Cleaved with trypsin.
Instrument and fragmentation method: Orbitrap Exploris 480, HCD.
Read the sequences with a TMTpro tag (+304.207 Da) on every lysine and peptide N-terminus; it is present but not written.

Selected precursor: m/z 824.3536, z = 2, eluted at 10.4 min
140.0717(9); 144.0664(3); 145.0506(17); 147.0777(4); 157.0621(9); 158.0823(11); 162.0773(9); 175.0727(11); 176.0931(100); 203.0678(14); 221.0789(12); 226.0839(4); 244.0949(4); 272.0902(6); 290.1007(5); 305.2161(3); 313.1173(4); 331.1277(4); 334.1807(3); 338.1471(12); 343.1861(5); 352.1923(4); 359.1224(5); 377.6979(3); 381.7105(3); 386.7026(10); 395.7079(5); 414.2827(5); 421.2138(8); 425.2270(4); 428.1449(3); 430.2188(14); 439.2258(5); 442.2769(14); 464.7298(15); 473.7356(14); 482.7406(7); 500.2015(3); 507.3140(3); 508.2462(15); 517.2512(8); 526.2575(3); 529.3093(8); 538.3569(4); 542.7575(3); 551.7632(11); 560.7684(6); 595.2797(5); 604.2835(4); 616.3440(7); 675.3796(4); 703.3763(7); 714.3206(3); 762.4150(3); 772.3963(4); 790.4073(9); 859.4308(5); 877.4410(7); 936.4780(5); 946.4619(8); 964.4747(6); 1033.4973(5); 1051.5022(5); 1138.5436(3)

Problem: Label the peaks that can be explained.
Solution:
221.0789  y2
442.2769  b1
529.3093  b2
616.3440  b3
703.3763  b4
790.4073  b5
877.4410  b6
964.4747  b7
482.7406  b7²⁺
1051.5022  b8
526.2575  b8²⁺
1138.5436  b9
714.3206  b12²⁺
203.0678  y2-H2O
772.3963  b5-H2O
859.4308  b6-H2O
946.4619  b7-H2O
473.7356  b7-H2O²⁺
1033.4973  b8-H2O
517.2512  b8-H2O²⁺
560.7684  b9-H2O²⁺
604.2835  b10-H2O²⁺
414.2827  a1
675.3796  a4
762.4150  a5
936.4780  a7
272.0902  int SSD-H2O
290.1007  int SSD
305.2161  whole tag

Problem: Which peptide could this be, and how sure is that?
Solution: HSSSSSSSSSSDSD
Reliability: very strong

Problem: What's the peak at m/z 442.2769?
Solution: The ion at m/z 442.2769 is b1, corresponding to the first residue (H), charge 1+.

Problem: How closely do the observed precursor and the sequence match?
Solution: We calculate m/z 824.3487, so the error is +6.0 ppm.